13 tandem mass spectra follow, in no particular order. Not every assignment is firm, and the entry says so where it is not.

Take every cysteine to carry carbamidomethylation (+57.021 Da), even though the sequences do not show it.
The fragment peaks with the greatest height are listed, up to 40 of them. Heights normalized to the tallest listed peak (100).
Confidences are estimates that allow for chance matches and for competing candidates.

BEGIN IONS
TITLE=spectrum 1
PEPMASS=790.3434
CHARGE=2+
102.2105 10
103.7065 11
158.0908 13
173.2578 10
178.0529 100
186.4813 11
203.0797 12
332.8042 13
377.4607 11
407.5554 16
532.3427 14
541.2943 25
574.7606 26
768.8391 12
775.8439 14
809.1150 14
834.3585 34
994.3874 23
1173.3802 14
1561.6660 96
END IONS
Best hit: QLSAWCGPSSEDSR
Confidence in the match: 60%
Peaks accounted for: y(1)-NH3 158.0908; y(8) 834.3585; y(9) 994.3874

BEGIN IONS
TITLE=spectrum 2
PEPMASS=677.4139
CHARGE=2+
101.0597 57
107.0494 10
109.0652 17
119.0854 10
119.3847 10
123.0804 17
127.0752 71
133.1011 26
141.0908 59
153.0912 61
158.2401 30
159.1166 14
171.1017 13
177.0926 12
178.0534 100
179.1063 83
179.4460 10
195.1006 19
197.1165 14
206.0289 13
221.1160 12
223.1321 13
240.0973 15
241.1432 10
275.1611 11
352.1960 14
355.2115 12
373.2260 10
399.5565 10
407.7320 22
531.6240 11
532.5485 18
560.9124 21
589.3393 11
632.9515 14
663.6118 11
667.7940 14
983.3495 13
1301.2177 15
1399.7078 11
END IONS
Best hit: RTPAILISEVVR
Confidence in the match: 60%
Peaks accounted for: b(3) 355.2115; y(5) 589.3393

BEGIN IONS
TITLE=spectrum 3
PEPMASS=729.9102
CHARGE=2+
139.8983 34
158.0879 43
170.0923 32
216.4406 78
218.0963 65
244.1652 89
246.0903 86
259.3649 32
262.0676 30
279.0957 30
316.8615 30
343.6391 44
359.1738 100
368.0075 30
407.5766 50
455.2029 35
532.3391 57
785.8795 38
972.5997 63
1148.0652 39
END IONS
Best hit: NMLQFNLQILPK
Confidence in the match: 90%
Peaks accounted for: a(2) 218.0963; y(2) 244.1652; b(2) 246.0903; b(3) 359.1738; y(8) 972.5997

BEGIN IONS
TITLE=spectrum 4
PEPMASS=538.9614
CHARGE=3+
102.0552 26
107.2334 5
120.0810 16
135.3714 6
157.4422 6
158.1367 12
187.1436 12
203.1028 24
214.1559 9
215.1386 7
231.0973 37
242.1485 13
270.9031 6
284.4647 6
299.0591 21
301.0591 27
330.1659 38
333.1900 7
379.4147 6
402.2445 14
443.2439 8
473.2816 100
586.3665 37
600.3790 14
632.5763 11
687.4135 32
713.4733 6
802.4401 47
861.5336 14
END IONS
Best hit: TEVIQLEDTLAQVR
Confidence in the match: 99%
Peaks accounted for: immonium E 102.0552; int. TL-CO 187.1436; a(2) 203.1028; int. IQ-CO 214.1559; int. TL 215.1386; b(2) 231.0973; int. IQ 242.1485; b(3) 330.1659; y(3) 402.2445; y(4) 473.2816; y(5) 586.3665; y(6) 687.4135; y(7) 802.4401

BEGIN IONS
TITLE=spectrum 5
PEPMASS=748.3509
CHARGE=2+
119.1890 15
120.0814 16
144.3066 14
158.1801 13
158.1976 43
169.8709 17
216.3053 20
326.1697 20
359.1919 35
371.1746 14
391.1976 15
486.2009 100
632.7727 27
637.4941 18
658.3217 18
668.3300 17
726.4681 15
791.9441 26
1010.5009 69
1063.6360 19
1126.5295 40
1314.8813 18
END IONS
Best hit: CPLDPYFIMPDK
Confidence in the match: 90%
Peaks accounted for: immonium F 120.0814; int. PLD 326.1697; y(3) 359.1919; b(3) 371.1746; b(4) 486.2009; y(11)++ 668.3300; y(8) 1010.5009

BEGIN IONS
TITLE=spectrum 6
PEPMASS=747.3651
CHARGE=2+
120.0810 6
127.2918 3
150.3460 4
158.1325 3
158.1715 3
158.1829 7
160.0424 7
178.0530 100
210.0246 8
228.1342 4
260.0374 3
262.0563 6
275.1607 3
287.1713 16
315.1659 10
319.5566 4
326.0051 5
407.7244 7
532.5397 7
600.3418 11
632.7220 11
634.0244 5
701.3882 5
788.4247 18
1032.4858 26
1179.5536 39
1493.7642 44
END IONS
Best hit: GSGIFDESTPVQTR
Confidence in the match: 90%
Peaks accounted for: immonium F 120.0810; a(4) 287.1713; b(4) 315.1659; y(5) 600.3418; y(6) 701.3882; y(7) 788.4247; y(9) 1032.4858; y(10) 1179.5536

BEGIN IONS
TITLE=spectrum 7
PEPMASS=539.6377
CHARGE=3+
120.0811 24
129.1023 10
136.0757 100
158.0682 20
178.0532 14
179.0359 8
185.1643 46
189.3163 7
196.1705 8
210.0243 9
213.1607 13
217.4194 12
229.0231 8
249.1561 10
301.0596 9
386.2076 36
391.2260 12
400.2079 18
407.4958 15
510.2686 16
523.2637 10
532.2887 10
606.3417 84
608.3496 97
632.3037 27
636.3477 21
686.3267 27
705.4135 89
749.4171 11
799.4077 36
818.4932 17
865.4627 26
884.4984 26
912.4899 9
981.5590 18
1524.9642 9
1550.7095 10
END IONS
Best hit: HKDAAIYLVTSLASK
Confidence in the match: 90%
Peaks accounted for: y(1)-H2O 129.1023; immonium Y 136.0757; int. LV-CO 185.1643; int. LV 213.1607; b(7)++ 400.2079; b(5) 523.2637; y(6) 606.3417; a(6) 608.3496; b(6) 636.3477; y(7) 705.4135; b(7) 799.4077; y(8) 818.4932; a(8) 884.4984; b(8) 912.4899; y(9) 981.5590

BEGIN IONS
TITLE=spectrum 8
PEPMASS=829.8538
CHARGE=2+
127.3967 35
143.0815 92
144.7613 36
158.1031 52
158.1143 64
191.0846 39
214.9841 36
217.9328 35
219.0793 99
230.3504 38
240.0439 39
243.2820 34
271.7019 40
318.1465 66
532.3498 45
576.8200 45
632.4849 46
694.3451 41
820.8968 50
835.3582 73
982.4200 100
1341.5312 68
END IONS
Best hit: SMVTEEFNGSDWEK
Confidence in the match: 90%
Peaks accounted for: a(2) 191.0846; b(2) 219.0793; b(3) 318.1465; y(7) 835.3582; y(8) 982.4200

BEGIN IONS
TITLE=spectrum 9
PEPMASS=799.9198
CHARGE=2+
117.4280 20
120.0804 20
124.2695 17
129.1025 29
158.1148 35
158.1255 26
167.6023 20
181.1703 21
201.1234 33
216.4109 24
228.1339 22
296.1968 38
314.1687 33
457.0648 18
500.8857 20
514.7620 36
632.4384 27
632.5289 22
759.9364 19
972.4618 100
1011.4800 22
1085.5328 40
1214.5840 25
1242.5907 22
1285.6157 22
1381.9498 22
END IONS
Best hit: LSLAEIYEQEYIK
Confidence in the match: 90%
Peaks accounted for: y(1)-H2O 129.1025; b(2) 201.1234; b(3)-H2O 296.1968; int. LAE 314.1687; y(7) 972.4618; y(8) 1085.5328; y(9) 1214.5840; y(10) 1285.6157

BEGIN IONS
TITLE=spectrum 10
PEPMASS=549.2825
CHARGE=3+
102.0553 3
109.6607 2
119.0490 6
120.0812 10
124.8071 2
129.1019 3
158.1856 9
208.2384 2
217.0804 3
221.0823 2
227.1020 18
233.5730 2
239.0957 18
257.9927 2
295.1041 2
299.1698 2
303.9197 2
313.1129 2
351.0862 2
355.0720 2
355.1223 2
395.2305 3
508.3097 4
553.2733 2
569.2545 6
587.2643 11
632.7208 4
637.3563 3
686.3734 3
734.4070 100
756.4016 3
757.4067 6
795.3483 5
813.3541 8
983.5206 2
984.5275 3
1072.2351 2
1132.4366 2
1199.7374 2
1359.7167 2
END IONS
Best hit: QTLDEPEVPEIFTK
Confidence in the match: 90%
Peaks accounted for: immonium E 102.0553; immonium F 120.0812; y(1)-H2O 129.1019; int. EP 227.1020; y(3) 395.2305; y(4) 508.3097; b(5)-H2O 569.2545; b(5) 587.2643; y(5) 637.3563; y(6) 734.4070; b(7)-H2O 795.3483; b(7) 813.3541

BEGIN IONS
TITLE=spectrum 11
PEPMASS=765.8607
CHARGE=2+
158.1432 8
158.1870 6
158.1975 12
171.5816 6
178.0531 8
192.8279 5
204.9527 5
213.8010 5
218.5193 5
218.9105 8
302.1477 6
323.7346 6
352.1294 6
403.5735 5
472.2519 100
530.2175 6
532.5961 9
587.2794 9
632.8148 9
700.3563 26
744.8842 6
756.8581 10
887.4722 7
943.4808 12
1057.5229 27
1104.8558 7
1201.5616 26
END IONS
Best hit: SGGGAGSNGSVLDPAER
Confidence in the match: 90%
Peaks accounted for: y(4) 472.2519; y(5) 587.2794; y(6) 700.3563; precursor-H2O++ 756.8581; y(9) 943.4808; y(10) 1057.5229; y(12) 1201.5616

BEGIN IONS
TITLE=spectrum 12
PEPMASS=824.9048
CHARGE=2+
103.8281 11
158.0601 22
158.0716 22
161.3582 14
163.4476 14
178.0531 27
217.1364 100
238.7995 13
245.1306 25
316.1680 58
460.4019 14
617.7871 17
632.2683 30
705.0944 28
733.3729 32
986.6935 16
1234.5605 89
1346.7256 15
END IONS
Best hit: MIAVCQNVALSAEDK
Confidence in the match: 90%
Peaks accounted for: a(2) 217.1364; b(2) 245.1306; b(3) 316.1680; y(11)++ 617.7871; y(7) 733.3729; y(11) 1234.5605

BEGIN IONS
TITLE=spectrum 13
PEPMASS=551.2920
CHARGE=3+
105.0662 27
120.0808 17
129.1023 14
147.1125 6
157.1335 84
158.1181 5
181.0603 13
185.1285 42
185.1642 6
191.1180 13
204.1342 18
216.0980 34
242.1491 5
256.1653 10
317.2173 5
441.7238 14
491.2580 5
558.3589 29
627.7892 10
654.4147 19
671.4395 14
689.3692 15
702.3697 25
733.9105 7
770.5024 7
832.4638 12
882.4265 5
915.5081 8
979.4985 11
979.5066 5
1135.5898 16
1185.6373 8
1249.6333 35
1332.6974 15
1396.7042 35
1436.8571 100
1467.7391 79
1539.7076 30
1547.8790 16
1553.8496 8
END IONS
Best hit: ALAFNGVM[Oxidation]FGDRPLK
Confidence in the match: 99%
Peaks accounted for: immonium F 120.0808; y(1)-H2O 129.1023; y(1) 147.1125; a(2) 157.1335; b(2) 185.1285; b(3) 256.1653; y(7) 832.4638; y(8)-CH4SO 915.5081; y(8) 979.5066; y(10) 1135.5898; y(11)-CH4SO 1185.6373; y(11) 1249.6333; y(12)-CH4SO 1332.6974; y(12) 1396.7042; y(13) 1467.7391

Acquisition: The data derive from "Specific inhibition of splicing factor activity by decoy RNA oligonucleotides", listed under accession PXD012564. Organism(s): Homo sapiens. Digest: trypsin. Instrument: Q Exactive. Fragments with a clear isotope pattern were recalculated as singly charged ions.